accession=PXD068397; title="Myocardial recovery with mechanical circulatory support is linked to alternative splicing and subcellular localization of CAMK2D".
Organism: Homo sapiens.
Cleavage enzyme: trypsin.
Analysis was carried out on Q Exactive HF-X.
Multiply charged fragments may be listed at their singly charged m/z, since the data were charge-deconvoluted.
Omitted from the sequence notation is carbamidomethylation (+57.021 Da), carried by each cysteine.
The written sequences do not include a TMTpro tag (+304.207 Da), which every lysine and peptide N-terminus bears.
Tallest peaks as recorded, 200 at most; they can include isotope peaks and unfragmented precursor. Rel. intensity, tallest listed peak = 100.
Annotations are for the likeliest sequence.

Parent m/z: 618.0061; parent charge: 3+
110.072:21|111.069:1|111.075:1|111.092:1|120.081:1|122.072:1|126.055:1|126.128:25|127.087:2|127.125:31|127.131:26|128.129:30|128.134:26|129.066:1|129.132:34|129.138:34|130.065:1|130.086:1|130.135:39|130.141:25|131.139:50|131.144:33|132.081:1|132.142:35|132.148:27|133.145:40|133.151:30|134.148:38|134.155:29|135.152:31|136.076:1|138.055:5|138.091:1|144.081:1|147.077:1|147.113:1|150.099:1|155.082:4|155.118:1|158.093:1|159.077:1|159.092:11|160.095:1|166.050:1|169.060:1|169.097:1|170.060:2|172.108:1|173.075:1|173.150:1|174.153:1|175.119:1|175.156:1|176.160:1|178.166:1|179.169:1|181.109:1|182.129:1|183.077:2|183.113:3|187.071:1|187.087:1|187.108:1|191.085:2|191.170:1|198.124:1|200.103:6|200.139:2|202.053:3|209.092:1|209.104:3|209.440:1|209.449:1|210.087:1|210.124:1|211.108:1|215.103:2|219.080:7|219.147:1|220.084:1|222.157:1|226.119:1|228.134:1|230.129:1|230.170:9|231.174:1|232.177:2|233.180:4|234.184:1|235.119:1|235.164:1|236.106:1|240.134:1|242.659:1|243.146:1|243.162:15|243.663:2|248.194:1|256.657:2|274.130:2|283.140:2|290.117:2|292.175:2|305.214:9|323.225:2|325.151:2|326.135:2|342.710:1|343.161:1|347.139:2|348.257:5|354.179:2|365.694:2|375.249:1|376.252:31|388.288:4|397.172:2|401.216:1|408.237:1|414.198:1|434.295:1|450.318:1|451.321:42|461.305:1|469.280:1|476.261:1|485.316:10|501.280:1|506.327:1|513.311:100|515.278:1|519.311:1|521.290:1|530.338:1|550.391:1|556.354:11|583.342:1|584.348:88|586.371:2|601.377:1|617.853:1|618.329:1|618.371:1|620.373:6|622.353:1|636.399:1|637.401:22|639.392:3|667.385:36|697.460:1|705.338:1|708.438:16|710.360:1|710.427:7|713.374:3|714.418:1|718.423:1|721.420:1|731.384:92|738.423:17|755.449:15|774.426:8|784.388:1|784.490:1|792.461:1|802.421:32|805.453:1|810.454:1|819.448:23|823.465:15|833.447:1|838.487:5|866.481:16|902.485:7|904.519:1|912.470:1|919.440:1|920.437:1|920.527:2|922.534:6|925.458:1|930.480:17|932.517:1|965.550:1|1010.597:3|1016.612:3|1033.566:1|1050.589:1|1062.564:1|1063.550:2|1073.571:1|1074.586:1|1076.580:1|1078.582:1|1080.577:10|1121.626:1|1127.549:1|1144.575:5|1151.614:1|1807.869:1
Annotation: 451.32 y1 +K, 637.40 y2 +W, 708.44 y3 +A, 823.47 y4 +D, 922.53 y5 +V, 1050.59 y6 +Q, 1121.63 y7 +A, 376.25 b1 +A, 513.31 b2 +H, 584.35 b3 +A, 731.38 b4 +M[+15.9949], 802.42 b5 +A, 930.48 b6 +Q, 515.28 b7²⁺ +V, 1144.58 b8 +D, 434.30 y1-NH3, 620.37 y2-NH3, 805.45 y4-H2O, 904.52 y5-H2O, 1033.57 y6-NH3, 667.39 b4-CH4SO, 713.37 b4-H2O, 738.42 b5-CH4SO, 866.48 b6-CH4SO, 912.47 b6-H2O, 965.55 b7-CH4SO, 1080.58 b8-CH4SO, 1127.55 b8-NH3, 1151.61 b9-CH4SO, 348.26 a1, 485.32 a2, 556.35 a3, 774.43 a5, 902.49 a6, 159.08 internal DA-CO, 172.11 internal AQ-CO, 181.11 internal HA-CO, 187.07 internal DA, 187.11 internal VD-CO, 191.09 internal AM[+15.9949]-CO, 200.10 internal AQ, 200.14 internal QV-CO, 209.10 internal HA, 215.10 internal VD, 219.08 internal AM[+15.9949], 228.13 internal QV, 290.12 internal AM[+15.9949]A, 343.16 internal QVD, 347.14 internal M[+15.9949]AQ, 414.20 internal AQVD, 110.07 imm(H), 159.09 imm(W), 305.21 intact tag, 126.13 tag reporter, 127.13 tag reporter, 127.13 tag reporter, 128.13 tag reporter, 128.13 tag reporter, 129.13 tag reporter, 129.14 tag reporter, 130.14 tag reporter, 130.14 tag reporter, 131.14 tag reporter, 131.14 tag reporter, 132.14 tag reporter, 132.15 tag reporter, 133.15 tag reporter, 133.15 tag reporter, 134.15 tag reporter, 134.16 tag reporter, 135.15 tag reporter, 111.08 imm(H)+i, 160.10 imm(W)+i, 220.08 internal AM[+15.9949]+i
Top hit: AHAM[+15.9949]AQVDAWK
P(correct): 0.99
Also possible: none
Molecular formula: C70[13C]14H132N18[15N]4O22S; Precursor mass error: +0.3 ppm; Backbone bonds with an ion: 10 of 10